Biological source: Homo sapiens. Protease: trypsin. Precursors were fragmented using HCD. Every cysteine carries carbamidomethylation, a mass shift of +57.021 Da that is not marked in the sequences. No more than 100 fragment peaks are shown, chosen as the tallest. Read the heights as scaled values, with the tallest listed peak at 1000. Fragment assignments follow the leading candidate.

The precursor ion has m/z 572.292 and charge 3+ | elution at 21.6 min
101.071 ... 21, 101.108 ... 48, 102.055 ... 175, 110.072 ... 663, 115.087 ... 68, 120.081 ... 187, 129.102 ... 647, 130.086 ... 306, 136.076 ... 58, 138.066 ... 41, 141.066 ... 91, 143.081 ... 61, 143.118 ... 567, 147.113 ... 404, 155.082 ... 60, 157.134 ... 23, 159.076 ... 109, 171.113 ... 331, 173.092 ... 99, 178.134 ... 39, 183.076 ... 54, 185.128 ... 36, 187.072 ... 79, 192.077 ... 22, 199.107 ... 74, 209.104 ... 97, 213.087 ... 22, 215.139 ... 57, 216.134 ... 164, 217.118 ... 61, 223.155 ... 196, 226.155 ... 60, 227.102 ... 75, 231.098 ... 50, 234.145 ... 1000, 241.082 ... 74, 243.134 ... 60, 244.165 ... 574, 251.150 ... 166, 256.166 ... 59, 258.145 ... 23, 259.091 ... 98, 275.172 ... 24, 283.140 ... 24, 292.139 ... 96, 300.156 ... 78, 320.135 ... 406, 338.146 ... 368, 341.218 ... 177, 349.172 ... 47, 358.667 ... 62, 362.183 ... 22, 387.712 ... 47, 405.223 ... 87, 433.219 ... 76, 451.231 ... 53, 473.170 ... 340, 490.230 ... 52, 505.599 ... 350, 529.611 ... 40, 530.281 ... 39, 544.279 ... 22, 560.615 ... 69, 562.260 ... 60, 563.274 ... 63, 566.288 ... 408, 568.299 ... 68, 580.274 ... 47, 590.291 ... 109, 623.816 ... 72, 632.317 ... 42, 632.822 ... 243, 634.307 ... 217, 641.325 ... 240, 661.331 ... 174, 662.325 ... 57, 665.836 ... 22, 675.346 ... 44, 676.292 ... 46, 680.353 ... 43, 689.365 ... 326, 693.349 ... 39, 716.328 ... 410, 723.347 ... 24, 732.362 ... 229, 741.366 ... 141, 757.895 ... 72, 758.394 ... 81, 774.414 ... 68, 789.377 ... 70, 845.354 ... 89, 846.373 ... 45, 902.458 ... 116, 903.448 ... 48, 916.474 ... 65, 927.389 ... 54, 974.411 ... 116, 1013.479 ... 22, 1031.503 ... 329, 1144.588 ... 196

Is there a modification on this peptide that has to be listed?
Negative.

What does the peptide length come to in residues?
Its length is 15 residues.

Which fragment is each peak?
y_2 at 234.15; Imm-H at 110.07; y_1-H2O at 129.10; precursor-H2O+++ at 566.29; b_3-H2O at 320.14; y_1 at 147.11; b_3 at 338.15; y_13+++ at 505.60; y_12++ at 689.37; y_1-NH3 at 130.09; y_11++ at 632.82; b_13-H2O++ at 732.36; internal HI-CO at 223.16; a_1 at 102.06; internal HI at 251.15; y_2-H2O at 216.13; b_13++ at 741.37; a_2 at 173.09; internal AH at 209.10; y_13++ iso1 at 758.39; b_4-H2O at 433.22; y_11-H2O++ at 623.82; y_13++ at 757.90; y_10++ at 568.30; y_2-NH3 at 217.12; b_5-H2O at 562.26; internal IE at 243.13; internal IE-CO at 215.14; b_2-H2O at 183.08; b_4 at 451.23; Imm-K at 101.11; b_5 at 580.27; y_3 at 349.17; b_6-H2O at 675.35; y_12-H2O++ at 680.35; b_9-H2O++ at 530.28

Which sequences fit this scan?
EAHIELLRDSTTDSK, probability 99%